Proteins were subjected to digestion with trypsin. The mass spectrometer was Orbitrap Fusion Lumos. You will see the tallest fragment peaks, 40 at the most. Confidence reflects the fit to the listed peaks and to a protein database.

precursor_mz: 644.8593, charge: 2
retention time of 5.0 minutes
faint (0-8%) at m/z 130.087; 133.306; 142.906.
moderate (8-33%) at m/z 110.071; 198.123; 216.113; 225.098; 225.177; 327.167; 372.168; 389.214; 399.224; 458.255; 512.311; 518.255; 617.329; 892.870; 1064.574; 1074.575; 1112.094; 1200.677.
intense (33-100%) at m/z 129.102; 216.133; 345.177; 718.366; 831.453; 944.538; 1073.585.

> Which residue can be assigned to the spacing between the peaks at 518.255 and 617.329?
The gap is 99.074, which matches valine (V), residue mass 99.068.

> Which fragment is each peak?
y3 +NQK: 389.214
y4 +E: 518.255
y5 +V: 617.329
y6 +T: 718.366
y7 +L: 831.453
y8 +L: 944.538
y9 +E: 1073.585
b2 +SK: 216.133
b3 +E: 345.177
b4 +L: 458.255
y1-18: 129.102
y1-17: 130.087
b2-18: 198.123
b3-18: 327.167

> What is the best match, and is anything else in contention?
SKELLTVENQK
Chance of being right: 99%
Other candidates: nothing close

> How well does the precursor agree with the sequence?
Expected m/z 644.8590; deviation +0.5 ppm.

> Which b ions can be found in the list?
b2, b3 and b4.

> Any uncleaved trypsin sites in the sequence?
Yes; the enzyme missed 1, after K2.

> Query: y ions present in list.
y3, y4, y5, y6, y7, y8 and y9.